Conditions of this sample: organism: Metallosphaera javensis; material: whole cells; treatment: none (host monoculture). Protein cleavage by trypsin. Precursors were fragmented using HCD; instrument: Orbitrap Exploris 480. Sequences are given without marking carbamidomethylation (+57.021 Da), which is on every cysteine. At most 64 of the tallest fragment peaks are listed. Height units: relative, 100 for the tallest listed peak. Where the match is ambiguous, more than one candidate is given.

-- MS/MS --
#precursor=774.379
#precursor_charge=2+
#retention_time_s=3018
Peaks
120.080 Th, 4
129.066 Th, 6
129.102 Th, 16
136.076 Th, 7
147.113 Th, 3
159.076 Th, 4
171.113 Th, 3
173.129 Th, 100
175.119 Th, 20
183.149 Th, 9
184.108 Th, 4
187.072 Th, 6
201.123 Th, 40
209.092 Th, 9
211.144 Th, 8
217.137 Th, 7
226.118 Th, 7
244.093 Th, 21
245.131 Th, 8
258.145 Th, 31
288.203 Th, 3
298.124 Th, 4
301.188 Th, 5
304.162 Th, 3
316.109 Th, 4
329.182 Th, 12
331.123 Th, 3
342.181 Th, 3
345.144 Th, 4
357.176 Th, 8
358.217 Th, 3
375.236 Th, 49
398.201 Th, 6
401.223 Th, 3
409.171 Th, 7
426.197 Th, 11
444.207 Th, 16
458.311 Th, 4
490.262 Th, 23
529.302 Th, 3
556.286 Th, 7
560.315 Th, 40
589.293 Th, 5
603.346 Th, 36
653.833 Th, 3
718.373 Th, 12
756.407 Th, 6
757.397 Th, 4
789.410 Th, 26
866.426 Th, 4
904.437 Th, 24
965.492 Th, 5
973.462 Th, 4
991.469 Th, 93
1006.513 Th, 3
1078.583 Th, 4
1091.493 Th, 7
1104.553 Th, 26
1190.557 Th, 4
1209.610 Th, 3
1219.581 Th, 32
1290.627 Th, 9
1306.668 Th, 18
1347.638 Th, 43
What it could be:
1) SIGADISDADIN[+0.9840]SIR (prob. 0.99)
Calculated monoisotopic mass: 1546.7475 Da; Matched intensity: 73%; Bonds covered: 13 of 14; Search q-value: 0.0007; Measured neutral mass: 1546.743 Da
Fragment matches: internal-GA at 129.066 | internal-AD-CO at 159.076 | internal-IG at 171.113 | a2 at 173.129 | y1 at 175.119 | internal-AD at 187.072 | b2 at 201.123 | internal-GAD at 244.093 | b3 at 258.145 | y2 at 288.203 | a4 at 301.188 | b4 at 329.182 | internal-IGAD at 357.176 | y3 at 375.236 | b5-H2O at 426.197 | b5 at 444.207 | y4 at 490.262 | y5 at 603.346 | y6 at 718.373 | y7 at 789.410 | y8 at 904.437 | y9-H2O at 973.462 | y9 at 991.469 | y10 at 1104.553 | y11 at 1219.581 | y12 at 1290.627 | y13 at 1347.638